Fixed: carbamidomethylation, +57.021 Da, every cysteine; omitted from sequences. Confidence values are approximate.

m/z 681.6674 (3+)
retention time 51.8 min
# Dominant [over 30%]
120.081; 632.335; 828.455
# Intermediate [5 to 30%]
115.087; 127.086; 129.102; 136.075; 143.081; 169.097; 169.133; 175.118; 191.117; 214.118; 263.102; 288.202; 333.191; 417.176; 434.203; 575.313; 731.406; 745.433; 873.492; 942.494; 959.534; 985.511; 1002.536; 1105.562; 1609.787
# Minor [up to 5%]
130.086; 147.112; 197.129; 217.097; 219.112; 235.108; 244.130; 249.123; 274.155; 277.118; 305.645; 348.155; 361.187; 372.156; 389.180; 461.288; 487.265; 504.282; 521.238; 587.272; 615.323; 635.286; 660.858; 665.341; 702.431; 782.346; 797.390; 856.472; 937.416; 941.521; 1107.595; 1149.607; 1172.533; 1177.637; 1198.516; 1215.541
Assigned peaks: y1 (175.118) | y2 (288.202) | y4 (504.282) | y5 (575.313) | y6 (632.335) | y7 (731.406) | y8 (828.455) | y9 (942.494) | y10 (1105.562) | y14 (1609.787) | b2 (263.102) | b3 (434.203) | b9 (1215.541) | y4-NH3++ (244.130) | b3-NH3 (417.176) | b9-NH3 (1198.516) | a2 (235.108) | internal PV-CO (169.133) | internal PV (197.129) | internal NDKY (521.238) | F immonium (120.081) | Y immonium (136.075)
Top candidate: FDK[Carbamyl]FNDKYNPVGASELR [highly likely]
Elemental formula: C91H135N25O29 | Monoisotopic mass: 2041.9858 Da | Intensity explained: 66% | Bonds covered: 11 of 16 | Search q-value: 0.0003 | Protein: AMP deaminase 1 (Ampd1, Q3V1D3) | Position in protein: 370-386

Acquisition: Sample species: Mus musculus. Sample details: genotype: PABPN1 knockdown (shRNA); extract: acetyl-lysine peptide enrichment. The protease used was trypsin. Run on Q Exactive.